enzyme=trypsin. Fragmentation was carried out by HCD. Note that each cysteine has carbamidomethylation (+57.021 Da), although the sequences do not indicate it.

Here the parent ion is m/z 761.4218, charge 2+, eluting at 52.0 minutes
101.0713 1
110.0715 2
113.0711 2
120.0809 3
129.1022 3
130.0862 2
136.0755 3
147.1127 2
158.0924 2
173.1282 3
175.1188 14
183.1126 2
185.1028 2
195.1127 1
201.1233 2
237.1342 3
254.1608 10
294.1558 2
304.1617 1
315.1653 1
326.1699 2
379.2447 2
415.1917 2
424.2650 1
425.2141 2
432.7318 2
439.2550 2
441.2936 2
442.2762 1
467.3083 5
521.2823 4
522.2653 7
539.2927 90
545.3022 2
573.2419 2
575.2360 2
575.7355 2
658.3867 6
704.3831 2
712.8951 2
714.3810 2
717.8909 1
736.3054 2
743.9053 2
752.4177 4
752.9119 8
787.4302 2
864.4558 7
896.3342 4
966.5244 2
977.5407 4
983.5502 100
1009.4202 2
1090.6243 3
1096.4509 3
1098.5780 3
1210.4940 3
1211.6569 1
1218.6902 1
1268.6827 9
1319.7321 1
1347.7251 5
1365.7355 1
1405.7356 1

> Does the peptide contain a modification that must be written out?
No, there is none to report.

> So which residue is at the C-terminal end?
That is arginine (R).

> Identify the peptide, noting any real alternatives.
PRGLDPVEILQER
Confidence: 0.99

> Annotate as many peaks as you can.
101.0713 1 Q immonium
110.0715 2 unknown
113.0711 2 unknown
120.0809 3 unknown
129.1022 3 unknown
130.0862 2 unknown
136.0755 3 unknown
147.1127 2 unknown
158.0924 2 y1-NH3
173.1282 3 unknown
175.1188 14 y1
183.1126 2 unknown
185.1028 2 unknown
195.1127 1 unknown
201.1233 2 unknown
237.1342 3 b2-NH3
254.1608 10 b2
294.1558 2 b3-NH3
304.1617 1 y2
315.1653 1 unknown
326.1699 2 LDP internal
379.2447 2 unknown
415.1917 2 y3-NH3
424.2650 1 b4
425.2141 2 unknown
432.7318 2 b8++
439.2550 2 PVEI internal
441.2936 2 unknown
442.2762 1 unknown
467.3083 5 unknown
521.2823 4 b5-H2O
522.2653 7 b5-NH3
539.2927 90 b5
545.3022 2 y4
573.2419 2 unknown
575.2360 2 unknown
575.7355 2 unknown
658.3867 6 y5
704.3831 2 y12-NH3++
712.8951 2 y12++
714.3810 2 unknown
717.8909 1 unknown
736.3054 2 unknown
743.9053 2 unknown
752.4177 4 p-H2O++
752.9119 8 p-NH3++
787.4302 2 y6
864.4558 7 b8
896.3342 4 unknown
966.5244 2 y8-NH3
977.5407 4 b9
983.5502 100 y8
1009.4202 2 unknown
1090.6243 3 b10
1096.4509 3 unknown
1098.5780 3 y9
1210.4940 3 unknown
1211.6569 1 y10
1218.6902 1 b11
1268.6827 9 y11
1319.7321 1 a12
1347.7251 5 b12
1365.7355 1 unknown
1405.7356 1 unknown